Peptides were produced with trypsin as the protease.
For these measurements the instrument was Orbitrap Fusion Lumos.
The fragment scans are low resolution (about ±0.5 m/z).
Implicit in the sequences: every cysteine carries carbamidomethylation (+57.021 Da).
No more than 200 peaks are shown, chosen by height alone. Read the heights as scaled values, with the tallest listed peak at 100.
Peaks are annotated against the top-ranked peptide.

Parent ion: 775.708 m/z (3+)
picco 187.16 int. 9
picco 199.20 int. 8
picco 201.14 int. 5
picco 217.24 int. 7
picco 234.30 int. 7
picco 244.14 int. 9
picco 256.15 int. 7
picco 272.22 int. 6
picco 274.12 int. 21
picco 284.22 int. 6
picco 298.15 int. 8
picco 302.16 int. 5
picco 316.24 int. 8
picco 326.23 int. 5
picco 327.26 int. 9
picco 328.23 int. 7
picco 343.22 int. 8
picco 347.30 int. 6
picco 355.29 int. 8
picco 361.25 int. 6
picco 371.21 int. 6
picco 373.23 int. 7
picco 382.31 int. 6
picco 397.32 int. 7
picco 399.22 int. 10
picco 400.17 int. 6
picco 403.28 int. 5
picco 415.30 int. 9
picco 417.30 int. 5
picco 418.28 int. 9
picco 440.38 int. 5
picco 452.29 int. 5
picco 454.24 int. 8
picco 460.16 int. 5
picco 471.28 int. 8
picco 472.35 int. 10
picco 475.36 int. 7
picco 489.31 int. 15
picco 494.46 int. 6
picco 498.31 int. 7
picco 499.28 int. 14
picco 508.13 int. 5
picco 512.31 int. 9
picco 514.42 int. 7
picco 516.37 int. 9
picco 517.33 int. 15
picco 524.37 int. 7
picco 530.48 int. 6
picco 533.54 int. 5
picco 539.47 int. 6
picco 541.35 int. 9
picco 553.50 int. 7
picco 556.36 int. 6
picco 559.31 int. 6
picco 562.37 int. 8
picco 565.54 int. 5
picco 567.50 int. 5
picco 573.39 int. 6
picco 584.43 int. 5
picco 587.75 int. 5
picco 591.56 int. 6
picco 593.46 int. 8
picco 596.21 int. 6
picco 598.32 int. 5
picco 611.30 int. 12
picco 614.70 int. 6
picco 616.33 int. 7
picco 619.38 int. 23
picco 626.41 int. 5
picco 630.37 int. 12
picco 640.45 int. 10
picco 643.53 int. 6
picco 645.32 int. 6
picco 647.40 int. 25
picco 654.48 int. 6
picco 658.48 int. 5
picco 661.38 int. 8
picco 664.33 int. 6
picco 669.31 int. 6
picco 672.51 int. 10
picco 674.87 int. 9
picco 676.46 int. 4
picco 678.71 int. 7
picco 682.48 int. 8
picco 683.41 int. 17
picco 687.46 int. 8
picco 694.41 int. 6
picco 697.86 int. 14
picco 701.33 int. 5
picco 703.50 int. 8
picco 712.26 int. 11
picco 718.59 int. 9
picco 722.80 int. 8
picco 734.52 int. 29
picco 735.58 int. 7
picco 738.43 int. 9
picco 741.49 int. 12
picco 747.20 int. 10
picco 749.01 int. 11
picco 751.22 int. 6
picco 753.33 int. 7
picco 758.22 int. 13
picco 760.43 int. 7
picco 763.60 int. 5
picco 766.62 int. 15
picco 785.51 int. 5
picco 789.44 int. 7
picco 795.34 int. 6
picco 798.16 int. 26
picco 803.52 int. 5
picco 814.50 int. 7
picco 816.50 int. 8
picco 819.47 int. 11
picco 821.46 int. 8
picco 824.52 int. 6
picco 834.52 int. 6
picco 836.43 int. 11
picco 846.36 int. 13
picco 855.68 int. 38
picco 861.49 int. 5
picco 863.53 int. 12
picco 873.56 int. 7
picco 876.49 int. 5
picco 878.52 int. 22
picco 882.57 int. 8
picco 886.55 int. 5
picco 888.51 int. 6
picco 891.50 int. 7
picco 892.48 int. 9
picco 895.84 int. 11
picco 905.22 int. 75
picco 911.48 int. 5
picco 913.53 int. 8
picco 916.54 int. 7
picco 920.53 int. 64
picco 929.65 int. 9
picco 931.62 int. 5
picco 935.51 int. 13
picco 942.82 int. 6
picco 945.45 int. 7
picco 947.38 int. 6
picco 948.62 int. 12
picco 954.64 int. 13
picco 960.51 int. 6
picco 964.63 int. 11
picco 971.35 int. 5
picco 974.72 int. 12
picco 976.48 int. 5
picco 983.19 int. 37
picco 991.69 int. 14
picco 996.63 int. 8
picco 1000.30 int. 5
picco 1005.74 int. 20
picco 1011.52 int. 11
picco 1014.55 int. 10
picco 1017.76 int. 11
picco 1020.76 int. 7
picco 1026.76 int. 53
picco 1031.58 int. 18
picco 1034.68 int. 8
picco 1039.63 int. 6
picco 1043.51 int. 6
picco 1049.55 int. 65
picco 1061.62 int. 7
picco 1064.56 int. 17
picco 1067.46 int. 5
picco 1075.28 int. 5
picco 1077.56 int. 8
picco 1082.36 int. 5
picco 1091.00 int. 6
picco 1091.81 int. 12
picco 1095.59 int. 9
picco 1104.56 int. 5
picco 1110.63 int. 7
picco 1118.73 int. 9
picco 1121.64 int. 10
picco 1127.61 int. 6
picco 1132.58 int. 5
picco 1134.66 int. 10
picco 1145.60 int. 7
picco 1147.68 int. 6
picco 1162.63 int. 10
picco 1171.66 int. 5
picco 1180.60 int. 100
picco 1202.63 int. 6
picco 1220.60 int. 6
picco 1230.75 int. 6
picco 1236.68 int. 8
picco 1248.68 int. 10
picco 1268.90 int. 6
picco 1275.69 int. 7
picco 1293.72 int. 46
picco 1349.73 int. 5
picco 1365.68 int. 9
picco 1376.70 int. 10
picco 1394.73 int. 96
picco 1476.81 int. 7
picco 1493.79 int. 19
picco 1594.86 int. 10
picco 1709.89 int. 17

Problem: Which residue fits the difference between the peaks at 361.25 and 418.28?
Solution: Observed difference: 57.03. Matching residue: glycine (G). Residue mass: 57.02.

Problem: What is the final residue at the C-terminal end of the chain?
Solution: Lysine [K].

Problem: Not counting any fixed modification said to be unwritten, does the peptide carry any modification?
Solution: Nope.

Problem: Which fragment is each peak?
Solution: 1180.60 [y11] | 1394.73 [y13] | 905.22 [y17++] | 1049.55 [y10] | 920.53 [y9] | 1026.76 [y20++] | 1293.72 [y12] | 855.68 [y16++] | 983.19 [y19++] | 734.52 [y7] | 798.16 [y15++] | 647.40 [y12++] | 619.38 [y6] | 274.12 [b3] | 1493.79 [y14] | 1031.58 [y10-H2O] | 1709.89 [y16] | 489.31 [a6] | 499.28 [b6-H2O] | 697.86 [y13++] | 954.64 [y18++] | 863.53 [y8] | 1376.70 [y13-H2O] | 1594.86 [y15] | 1162.63 [y11-H2O] | 1014.55 [b11-H2O] | 418.28 [b5] | 738.43 [y14-H2O++] | 562.37 [y5] | 343.22 [b4-H2O] | 913.53 [b10-H2O] | 735.58 [y7 isotope] | 1145.60 [b12] | 256.15 [b3-H2O] | 616.33 [b7] | 475.36 [y4] | 1127.61 [b12-H2O] | 361.25 [b4] | 347.30 [y3]

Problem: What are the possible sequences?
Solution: SGESGVVDTVTLMEGEDGSKLSK (very high, 99%)

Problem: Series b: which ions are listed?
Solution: b3, b4, b5, b7 and b12.